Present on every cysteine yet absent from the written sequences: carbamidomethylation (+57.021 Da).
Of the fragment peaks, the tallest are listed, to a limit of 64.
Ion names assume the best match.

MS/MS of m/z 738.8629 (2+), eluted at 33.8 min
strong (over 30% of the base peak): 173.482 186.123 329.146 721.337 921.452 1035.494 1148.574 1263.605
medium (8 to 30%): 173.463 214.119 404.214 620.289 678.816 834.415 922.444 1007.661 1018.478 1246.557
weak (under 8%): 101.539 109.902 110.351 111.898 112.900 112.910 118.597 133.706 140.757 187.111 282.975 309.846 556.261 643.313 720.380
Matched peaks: y3 +EQK at 404.214, y5 +SE at 620.289, y6 +T at 721.337, y7 +L at 834.415, y8 +S at 921.452, y9 +N at 1035.494, y10 +I at 1148.574, y11 +D at 1263.605, b2 +NV at 214.119, b3 +D at 329.146, y9-NH3 at 1018.478, a2 at 186.123
Assignment: NVDINSLTSEEQK (0.99)
Formula: C60H101N17O26
Monoisotopic mass: 1475.7104 Da
Precursor error: +0.6 ppm
Matched intensity: 74%
Bond coverage: 8 of 12
From protein: mRNA stability protein (igo1, B6K3W5)
Protein's organism: Schizosaccharomyces japonicus
Order taken from the database: N1-V2, S9-E10, E11-K13

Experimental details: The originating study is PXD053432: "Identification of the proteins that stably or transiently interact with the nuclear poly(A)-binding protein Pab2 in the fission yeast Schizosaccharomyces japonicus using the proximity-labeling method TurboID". Sample: Schizosaccharomyces japonicus. Sample details: material: vegetative cells; genotype: parental strain (untagged); treatment: no bait (parental control); extract: streptavidin enrichment of biotinylated proteins. The protease here was trypsin. MS2 spectra: HCD, acquired on Orbitrap Fusion.